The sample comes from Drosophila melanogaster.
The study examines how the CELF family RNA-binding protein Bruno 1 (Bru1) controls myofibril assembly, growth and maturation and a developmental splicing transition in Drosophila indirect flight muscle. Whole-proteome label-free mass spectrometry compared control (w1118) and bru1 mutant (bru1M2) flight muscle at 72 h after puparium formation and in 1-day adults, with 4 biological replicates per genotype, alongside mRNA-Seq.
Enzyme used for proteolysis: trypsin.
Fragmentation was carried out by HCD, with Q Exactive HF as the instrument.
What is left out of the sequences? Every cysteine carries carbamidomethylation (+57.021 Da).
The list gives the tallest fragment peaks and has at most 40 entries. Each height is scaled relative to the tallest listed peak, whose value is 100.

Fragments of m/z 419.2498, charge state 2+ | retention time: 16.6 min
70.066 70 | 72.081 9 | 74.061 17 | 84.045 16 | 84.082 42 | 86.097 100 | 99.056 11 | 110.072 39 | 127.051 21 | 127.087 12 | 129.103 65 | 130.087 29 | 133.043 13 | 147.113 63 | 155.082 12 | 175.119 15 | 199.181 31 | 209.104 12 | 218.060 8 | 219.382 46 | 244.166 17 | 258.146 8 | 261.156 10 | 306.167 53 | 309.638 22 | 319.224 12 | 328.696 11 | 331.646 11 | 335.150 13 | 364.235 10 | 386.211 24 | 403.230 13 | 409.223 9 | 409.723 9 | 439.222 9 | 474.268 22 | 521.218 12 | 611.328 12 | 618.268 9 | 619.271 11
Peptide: IIHAAANK (99%)
Modifications: none; Formula: C37H64N12O10; Mass error: -2.1 ppm; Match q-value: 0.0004; Residues the ladder does not order: none
Peak labels:
86.10: imm(L/I)
129.10: y(1)-H2O
147.11: y(1)
306.17: y(6) 2+
84.08: imm(K-NH3)
110.07: imm(H)
199.18: a(2)
130.09: y(1)-NH3
474.27: y(5)
403.23: y(4)
611.33: y(6)
209.10: internal HA
261.16: y(2)
364.24: b(3)